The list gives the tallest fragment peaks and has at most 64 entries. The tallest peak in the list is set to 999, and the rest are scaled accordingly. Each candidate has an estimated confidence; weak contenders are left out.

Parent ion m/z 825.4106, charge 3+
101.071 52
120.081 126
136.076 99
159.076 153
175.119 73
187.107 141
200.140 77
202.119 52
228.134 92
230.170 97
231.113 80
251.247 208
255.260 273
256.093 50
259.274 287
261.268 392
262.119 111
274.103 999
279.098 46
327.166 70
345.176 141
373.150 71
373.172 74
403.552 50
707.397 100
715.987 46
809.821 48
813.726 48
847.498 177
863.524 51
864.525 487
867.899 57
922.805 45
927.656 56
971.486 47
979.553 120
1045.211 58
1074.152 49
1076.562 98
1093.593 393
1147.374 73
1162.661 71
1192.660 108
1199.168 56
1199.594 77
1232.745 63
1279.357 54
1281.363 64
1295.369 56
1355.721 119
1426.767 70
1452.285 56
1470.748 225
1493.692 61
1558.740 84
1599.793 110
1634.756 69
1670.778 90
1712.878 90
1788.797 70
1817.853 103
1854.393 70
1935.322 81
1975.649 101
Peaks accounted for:
y1 +R 175.119
y6 864.525
y7 +D 979.553
y8 +N 1093.593
y9 +V 1192.660
y10 +Y 1355.721
y11 +D 1470.748
y12 +E 1599.793
y13 +L 1712.878
b2 +TG 159.076
b3 +D 274.103
b4 +V 373.172
y6-NH3 847.498
y8-NH3 1076.562
b3-H2O 256.093
a4 345.176
internal VQ-CO 200.140
internal VQ 228.134
internal FN 262.119
internal DY 279.098
imm Q 101.071
imm F 120.081
imm Y 136.076
tag ion 230.170
Match: TGDVQFNLEDYVNDGAGFK(tmt)R
Confidence: 0.99
Chemical formula: C106[13C]4H165N28[15N]O36 | Calculated mass: 2473.2077 Da | Error: +0.9 ppm | Share of listed intensity explained: 53% | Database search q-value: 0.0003 | Organism: Mytilus galloprovincialis | Measured neutral mass: 2473.210 Da

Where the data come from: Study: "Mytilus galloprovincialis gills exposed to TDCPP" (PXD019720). Organism(s): Mytilus galloprovincialis. Mediterranean mussels were exposed for 7 and 28 days to seawater (control), an acetone solvent control, or 10 µg/L of the flame retardant TDCPP, and their gill proteomes were compared. Gill protein pools from the six treatments were labelled with TMT 6-plex, with one pool per treatment in each of three multiplexed experiments. Each experiment was split into eight high-pH reversed-phase fractions. Experimental condition: run type: fraction series; material: gills; mixed conditions: control, solvent control (acetone) and TDCPP 10 µg/L at 7 and 28 days; extract: high pH reversed-phase peptide fraction; fraction: fraction 4. Proteolytic enzyme: trypsin. Acquisition instrument: LTQ Orbitrap Elite.